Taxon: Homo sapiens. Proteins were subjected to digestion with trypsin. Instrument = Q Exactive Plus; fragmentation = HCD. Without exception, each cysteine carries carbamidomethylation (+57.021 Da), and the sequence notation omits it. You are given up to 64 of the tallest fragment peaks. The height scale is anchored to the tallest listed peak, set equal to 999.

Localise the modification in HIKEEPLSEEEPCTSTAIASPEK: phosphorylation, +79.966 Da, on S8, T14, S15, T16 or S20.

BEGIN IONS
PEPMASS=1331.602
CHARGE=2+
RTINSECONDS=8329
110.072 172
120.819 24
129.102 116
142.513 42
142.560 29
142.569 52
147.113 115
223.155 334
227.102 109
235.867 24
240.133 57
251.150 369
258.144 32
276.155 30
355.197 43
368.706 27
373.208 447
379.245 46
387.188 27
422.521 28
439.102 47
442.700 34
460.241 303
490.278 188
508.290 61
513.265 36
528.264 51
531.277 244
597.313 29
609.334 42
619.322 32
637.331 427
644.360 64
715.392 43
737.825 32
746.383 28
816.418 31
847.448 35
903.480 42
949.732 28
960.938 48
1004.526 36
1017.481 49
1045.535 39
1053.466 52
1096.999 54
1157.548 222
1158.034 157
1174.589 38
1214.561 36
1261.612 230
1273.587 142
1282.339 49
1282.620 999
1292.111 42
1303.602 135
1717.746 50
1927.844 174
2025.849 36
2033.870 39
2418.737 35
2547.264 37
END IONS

y10 at 1004.526 and y12 at 1261.612 can be matched with the modification on S8, but not with it on T14. The modification must be on S8, not on S15, to fit y9 at 903.480, y10 at 1004.526 and y12 at 1261.612. A fit to y9 at 903.480, y10 at 1004.526 and y12 at 1261.612 is obtained with S8 and not with T16. Answer: S8 (HIKEEPLS[Phospho]EEEPCTSTAIASPEK).

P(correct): 99%
Annotated peaks: y1 at 147.113; y2 at 276.155; y3 at 373.208; y4 at 460.241; y5 at 531.277; y6 at 644.360; y7 at 715.392; y9 at 903.480; y10 at 1004.526; y12 at 1261.612; b2 at 251.150; b3 at 379.245; b4 at 508.290; b5 at 637.331; y1-H2O at 129.102; y2-H2O at 258.144; y3-H2O at 355.197; y5-H2O at 513.265; y16-H3PO4 at 1717.746; y21-H3PO4^2 at 1157.548; b4-H2O at 490.278; b5-H2O at 619.322; b9-H3PO4 at 1045.535; b17-H3PO4^2 at 960.938; b18-H3PO4^2 at 1017.481; a2 at 223.155; a5 at 609.334; p-H3PO4^2 at 1282.620; EP internal at 227.102; KEE internal at 387.188; immonium H at 110.072